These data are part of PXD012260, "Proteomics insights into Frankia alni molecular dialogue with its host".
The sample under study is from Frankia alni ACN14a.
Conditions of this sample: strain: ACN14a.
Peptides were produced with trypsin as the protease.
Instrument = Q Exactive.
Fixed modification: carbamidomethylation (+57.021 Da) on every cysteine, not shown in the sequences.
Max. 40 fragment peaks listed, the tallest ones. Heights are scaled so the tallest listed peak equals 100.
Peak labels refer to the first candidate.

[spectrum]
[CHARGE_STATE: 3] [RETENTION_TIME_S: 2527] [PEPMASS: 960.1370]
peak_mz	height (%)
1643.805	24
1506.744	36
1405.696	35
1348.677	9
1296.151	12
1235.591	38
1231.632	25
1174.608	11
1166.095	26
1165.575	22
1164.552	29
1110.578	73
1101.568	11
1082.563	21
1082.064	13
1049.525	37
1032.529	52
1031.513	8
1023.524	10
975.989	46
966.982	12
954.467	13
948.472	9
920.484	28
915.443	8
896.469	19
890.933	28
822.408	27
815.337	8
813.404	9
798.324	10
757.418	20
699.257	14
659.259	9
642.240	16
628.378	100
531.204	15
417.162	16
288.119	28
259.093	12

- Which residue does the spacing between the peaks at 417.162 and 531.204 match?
  A residue mass of 114.043, that of asparagine (N), matches the observed gap of 114.042.

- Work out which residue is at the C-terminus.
  Arginine, symbol R.

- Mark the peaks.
  628.378 y(6), 757.418 y(7) +E, 920.484 y(8) +Y, 1049.525 y(9) +E, 1164.552 y(10) +D, 1348.677 y(12) +LA, 1405.696 y(13) +G, 1506.744 y(14) +T, 890.933 y(16)(2+) +HH, 975.989 y(18)(2+) +GL, 1032.529 y(19)(2+) +I, 1082.064 y(20)(2+) +V, 1110.578 y(21)(2+) +G, 1174.608 y(22)(2+) +Q, 1231.632 y(23)(2+) +N, 1296.151 y(24)(2+) +E, 288.119 b(3) +TGE, 417.162 b(4) +E, 531.204 b(5) +N, 659.259 b(6) +Q, 1235.591 b(12), 1643.805 b(16), 822.408 b(16)(2+), 915.443 b(18)(2+) +AD, 1031.513 y(9)-H2O, 966.982 y(18)-H2O(2+), 1023.524 y(19)-H2O(2+), 1101.568 y(21)-H2O(2+), 1166.095 y(22)-NH3(2+), 642.240 b(6)-NH3, 699.257 b(7)-NH3, 798.324 b(8)-NH3, 813.404 b(16)-H2O(2+), 954.467 parent-NH3(3+), 259.093 int(EE), 1082.563 y(20)(2+) iso1

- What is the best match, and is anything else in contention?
  TGEENQGVIGLHHTGLADEYEPGLSVR (confident)